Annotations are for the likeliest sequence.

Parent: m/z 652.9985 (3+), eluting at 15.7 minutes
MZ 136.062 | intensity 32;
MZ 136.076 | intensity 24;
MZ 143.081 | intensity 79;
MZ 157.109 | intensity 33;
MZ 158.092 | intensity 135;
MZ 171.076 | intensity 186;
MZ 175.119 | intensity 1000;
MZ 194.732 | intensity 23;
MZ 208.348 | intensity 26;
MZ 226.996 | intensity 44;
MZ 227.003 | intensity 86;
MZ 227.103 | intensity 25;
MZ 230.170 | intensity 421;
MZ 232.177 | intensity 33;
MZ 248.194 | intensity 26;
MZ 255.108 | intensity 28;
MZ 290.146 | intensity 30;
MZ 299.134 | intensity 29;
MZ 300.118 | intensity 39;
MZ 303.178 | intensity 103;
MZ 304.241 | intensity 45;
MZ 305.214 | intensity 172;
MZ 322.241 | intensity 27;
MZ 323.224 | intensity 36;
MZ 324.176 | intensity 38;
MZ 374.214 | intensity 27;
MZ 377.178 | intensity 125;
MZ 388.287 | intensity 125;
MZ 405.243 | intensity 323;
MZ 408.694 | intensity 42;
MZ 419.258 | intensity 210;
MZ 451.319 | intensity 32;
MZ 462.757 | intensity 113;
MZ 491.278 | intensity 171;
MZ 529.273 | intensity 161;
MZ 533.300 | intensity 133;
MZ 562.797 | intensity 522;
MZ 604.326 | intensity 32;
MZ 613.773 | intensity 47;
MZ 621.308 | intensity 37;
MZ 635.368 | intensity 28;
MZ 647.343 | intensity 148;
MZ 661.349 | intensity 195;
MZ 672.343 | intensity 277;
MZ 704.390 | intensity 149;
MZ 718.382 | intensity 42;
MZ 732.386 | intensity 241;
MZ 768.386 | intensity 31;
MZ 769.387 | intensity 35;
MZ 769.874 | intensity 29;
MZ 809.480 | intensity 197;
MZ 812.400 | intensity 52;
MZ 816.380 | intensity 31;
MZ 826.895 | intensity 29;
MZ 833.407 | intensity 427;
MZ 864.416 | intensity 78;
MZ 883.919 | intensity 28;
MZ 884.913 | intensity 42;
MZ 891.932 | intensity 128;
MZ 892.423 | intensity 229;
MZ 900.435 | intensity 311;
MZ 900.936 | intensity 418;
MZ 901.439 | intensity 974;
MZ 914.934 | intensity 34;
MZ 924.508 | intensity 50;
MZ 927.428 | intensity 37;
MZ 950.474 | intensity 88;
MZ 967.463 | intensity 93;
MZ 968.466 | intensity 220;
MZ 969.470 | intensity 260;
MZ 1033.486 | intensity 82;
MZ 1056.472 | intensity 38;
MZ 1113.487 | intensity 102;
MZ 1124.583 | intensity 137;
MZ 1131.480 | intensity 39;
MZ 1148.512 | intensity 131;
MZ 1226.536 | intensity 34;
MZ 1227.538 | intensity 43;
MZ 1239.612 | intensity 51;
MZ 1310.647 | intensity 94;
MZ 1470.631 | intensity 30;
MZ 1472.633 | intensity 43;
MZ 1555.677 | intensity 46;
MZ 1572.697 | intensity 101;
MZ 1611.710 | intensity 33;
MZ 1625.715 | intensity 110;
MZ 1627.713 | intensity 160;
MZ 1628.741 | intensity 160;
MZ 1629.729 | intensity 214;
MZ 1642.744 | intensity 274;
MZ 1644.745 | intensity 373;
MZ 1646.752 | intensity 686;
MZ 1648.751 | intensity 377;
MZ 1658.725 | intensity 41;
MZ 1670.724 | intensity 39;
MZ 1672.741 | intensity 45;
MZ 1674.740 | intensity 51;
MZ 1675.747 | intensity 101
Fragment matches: 175.119 is y1, 290.146 is y2, 377.178 is y3, 809.480 is y4, 405.243 is y4 2+, 924.508 is y5, 462.757 is y5 2+, 1124.583 is y7, 562.797 is y7 2+, 1239.612 is y8, 1310.647 is y9, 769.874 is y11 2+, 419.258 is b1, 533.300 is b2, 647.343 is b3, 718.382 is b4, 833.407 is b5, 1033.486 is b7, 1148.512 is b8, 157.109 is y1-H2O, 158.092 is y1-NH3, 816.380 is b5-NH3, 1131.480 is b8-NH3, 635.368 is int DK(tmtpro)S, 305.214 is intact tag
Candidates, best first:
  (tmtpro)-NNNADAEDK(tmtpro)SDR, 0.99
PTMs: a TMTpro tag on the N-terminus and a TMTpro tag on K9; Theoretical neutral mass: 1955.9794 Da; Precursor mass error: -2.9 ppm; Backbone bonds with an ion: 10 of 11; Taxon: Mus musculus; Order not shown by the fragments: A6-E7

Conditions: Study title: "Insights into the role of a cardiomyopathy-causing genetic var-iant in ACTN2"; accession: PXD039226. organism=Mus musculus. Experimental condition: strain: C57BL/6J; material: embryonic heart ventricle; time: embryonic day 15.5; multiplexed genotypes: wild type and homozygous Actn2 p.Met228Thr (6 each). Proteolytic enzyme: trypsin. Instrument of acquisition: Q Exactive HF.